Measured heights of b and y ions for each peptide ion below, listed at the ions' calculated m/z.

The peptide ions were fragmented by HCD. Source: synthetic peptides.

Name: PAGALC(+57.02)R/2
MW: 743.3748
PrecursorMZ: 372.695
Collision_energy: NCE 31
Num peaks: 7
169.0972 119 b(2)
175.1190 289 y(1)
226.1186 94 b(3)
448.2337 48 y(3)
519.2708 52 y(4)
576.2922 732 y(5)
647.3293 999 y(6)

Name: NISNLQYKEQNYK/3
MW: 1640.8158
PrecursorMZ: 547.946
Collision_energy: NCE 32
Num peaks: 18
147.1128 103 y(1)
228.1343 139 b(2)
310.1761 92 y(2)
315.1663 165 b(3)
405.2112 27 y(6)++
424.2191 72 y(3)
486.7429 73 y(7)++
550.7722 66 y(8)++
552.2776 94 y(4)
607.3142 188 y(9)++
664.3357 167 y(10)++
681.3203 199 y(5)
707.8517 999 y(11)++
764.3937 60 y(12)++
809.4152 186 y(6)
972.4785 284 y(7)
1100.5371 113 y(8)
1213.6212 38 y(9)

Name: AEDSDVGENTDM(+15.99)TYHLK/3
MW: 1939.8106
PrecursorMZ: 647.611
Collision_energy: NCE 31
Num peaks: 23
147.1128 114 y(1)
201.0870 999 b(2)
260.1969 131 y(2)
316.1139 239 b(3)
397.2558 250 y(3)
403.1460 31 b(4)
512.7421 50 y(8)++
518.1729 104 b(5)
560.3191 177 y(4)
569.7635 160 y(9)++
634.2848 39 y(10)++
661.3668 136 y(5)
662.7955 539 y(11)++
712.3297 371 y(12)++
769.8432 176 y(13)++
808.4022 186 y(6)
813.3593 129 y(14)++
870.8727 292 y(15)++
923.4291 281 y(7)
1024.4768 222 y(8)
1138.5198 243 y(9)
1267.5624 64 y(10)
1324.5837 361 y(11)

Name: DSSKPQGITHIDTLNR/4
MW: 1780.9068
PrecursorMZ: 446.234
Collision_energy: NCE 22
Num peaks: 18
203.0663 125 b(2)
289.1619 36 y(2)
290.1594 7 y(7)+++
366.2060 11 y(6)++
402.2459 9 y(3)
434.7354 10 y(7)++
455.5809 82 y(12)+++
485.2592 117 y(8)++
498.2792 128 y(13)+++
503.2936 27 y(4)
526.2620 15 b(10)++
527.2899 999 y(14)+++
541.8013 29 y(9)++
556.3005 338 y(15)+++
570.3120 191 y(10)++
618.3206 73 y(5)
682.8677 370 y(12)++
731.4046 25 y(6)

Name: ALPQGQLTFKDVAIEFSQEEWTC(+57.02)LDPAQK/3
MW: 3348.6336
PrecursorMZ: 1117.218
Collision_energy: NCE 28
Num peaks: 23
147.1128 79 y(1)
185.1284 72 b(2)
275.1714 86 y(2)
282.1812 23 b(3)
346.2085 40 y(3)
443.2613 999 y(4)
558.2882 161 y(5)
595.3198 24 b(6)
671.3723 126 y(6)
685.3774 37 b(13)++
708.4039 47 b(7)
806.4407 23 b(15)++
831.4029 207 y(7)
932.4506 247 y(8)
956.5200 32 b(9)
1199.6418 38 b(11)
1247.5725 111 y(10)
1298.7103 88 b(12)
1369.7474 42 b(13)
1376.6151 71 y(11)
1482.8315 43 b(14)
1504.6737 40 y(12)
1591.7057 42 y(13)